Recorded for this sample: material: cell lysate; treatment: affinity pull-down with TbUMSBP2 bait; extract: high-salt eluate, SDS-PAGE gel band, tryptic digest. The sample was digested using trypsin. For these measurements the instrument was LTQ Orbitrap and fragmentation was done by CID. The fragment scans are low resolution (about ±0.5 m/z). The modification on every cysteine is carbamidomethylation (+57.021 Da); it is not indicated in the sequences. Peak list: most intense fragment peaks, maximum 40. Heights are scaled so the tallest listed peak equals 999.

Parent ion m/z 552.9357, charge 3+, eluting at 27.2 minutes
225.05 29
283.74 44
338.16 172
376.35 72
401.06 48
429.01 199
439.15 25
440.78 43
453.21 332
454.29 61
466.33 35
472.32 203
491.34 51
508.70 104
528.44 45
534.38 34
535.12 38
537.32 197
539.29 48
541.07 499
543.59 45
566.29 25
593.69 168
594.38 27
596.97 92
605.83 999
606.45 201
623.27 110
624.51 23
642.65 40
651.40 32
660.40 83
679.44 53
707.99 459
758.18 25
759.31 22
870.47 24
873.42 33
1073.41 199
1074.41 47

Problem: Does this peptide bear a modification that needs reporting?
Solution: Modifications to report: none.

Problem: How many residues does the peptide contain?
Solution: 14 residues long.

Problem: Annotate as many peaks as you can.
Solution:
338.16 y2
453.21 y3
566.29 y4
283.74 y4++
623.27 y5
376.35 y6++
440.78 y7++
491.34 y8++
605.83 y10++
679.44 y11++
707.99 y12++
472.32 y12+++
660.40 b12++
539.29 y9-H2O++
596.97 y10-H2O++
225.05 b2-H2O
429.01 b4-H2O
508.70 b9-H2O++
1073.41 b10-H2O
537.32 b10-H2O++
593.69 b11-H2O++
651.40 b12-H2O++
454.29 y3 13C

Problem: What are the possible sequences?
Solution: EIGFDNTEKGLDYR
Reliability: 99%
Close rivals: nothing close

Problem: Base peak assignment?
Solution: m/z 605.83 = y10++; the last 10 residues (DNTEKGLDYR), charge 2+.

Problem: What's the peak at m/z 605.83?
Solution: It is y10++ at m/z 605.83: the last 10 residues (DNTEKGLDYR), charge 2+.

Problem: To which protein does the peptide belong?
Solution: S-adenosylmethionine synthase (Tb06.30P15.620, Q586F9), residues 77 to 90; number of other genes with the same peptide: 2.

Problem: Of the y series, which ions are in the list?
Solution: y2, y3, y4, y5, y6, y7, y8, y10, y11 and y12.